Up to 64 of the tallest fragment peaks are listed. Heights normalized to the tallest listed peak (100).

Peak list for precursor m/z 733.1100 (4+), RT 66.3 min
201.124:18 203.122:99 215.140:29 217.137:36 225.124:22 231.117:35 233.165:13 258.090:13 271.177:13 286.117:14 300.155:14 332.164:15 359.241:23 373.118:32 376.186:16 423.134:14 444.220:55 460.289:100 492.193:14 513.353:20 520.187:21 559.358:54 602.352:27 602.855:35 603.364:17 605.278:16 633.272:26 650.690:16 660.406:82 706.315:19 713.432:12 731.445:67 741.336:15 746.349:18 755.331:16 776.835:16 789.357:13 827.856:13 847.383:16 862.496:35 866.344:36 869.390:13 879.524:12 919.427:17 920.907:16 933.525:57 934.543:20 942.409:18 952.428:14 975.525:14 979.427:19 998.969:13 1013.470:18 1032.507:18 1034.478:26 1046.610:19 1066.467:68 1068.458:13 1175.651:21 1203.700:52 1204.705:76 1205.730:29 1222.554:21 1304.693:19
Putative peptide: (carb)-MVTPGHAC(cam)TQKFSHEEIAMATVTALR 0.90
Mods: carbamylation on the N-terminus and carbamidomethylation on C8
Molecular formula: C124H201N37O39S3
Error: +2.2 ppm
Taxon: Homo sapiens
Observed mass: 2928.411 Da
Identified fragments: 271.177 y2-NH3; 359.241 y3; 460.289 y4; 559.358 y5; 660.406 y6; 713.432 y7-H2O; 731.445 y7; 862.496 y8; 869.390 b15-NH3++; 933.525 y9; 942.409 b16++; 998.969 b17++; 1034.478 b18++; 1046.610 y10; 1175.651 y11; 1304.693 y12

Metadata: Origin (species): Homo sapiens. The sample: method: shotgun proteomics, Q Exactive. Fragmentation technique: HCD.